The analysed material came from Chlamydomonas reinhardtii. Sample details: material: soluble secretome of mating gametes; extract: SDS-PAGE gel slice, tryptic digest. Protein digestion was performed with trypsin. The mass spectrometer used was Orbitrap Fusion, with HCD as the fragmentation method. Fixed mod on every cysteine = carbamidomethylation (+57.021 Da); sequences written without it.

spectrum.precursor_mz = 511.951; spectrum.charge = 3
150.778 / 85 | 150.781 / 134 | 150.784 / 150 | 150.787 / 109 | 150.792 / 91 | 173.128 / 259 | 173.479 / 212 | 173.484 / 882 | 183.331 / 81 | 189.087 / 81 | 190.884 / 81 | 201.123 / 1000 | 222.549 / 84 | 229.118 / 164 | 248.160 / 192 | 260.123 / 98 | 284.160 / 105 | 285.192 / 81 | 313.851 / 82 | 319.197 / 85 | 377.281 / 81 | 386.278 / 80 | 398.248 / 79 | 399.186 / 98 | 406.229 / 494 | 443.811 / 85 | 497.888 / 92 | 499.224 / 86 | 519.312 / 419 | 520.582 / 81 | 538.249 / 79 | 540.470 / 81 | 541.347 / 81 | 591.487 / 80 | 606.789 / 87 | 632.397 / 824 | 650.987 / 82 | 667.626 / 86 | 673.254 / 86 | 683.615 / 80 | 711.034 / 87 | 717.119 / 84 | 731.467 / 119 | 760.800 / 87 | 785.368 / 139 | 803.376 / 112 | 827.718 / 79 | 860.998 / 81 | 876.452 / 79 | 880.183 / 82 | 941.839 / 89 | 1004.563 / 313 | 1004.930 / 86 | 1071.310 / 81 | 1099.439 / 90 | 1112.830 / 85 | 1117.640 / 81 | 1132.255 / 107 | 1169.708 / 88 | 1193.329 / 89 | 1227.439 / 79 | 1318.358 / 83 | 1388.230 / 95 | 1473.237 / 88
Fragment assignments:
y2 +TK 248.160
y3 +A 319.197
y4 +S 406.229
y5 +I 519.312
y6 +L 632.397
y7 +V 731.467
y10 +GDT 1004.563
y11 +I 1117.640
b2 +DL 229.118
b8 803.376
b4-H2O 399.186
b8-H2O 785.368
a2 201.123
TS internal 189.087
SAT internal 260.123
Candidate peptides:
1. DLTSIGDTVLISATK (99%)
Mods: none
Molecular formula: C66H116N16O25
Matched intensity: 44%
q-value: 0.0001
Source protein: DNA sliding clamp PCNA (CHLRE_12g515850v5, A8JHX0)
Order not fixed by the main ion series: D1-L2, T3-S4, G6-T8, T14-K15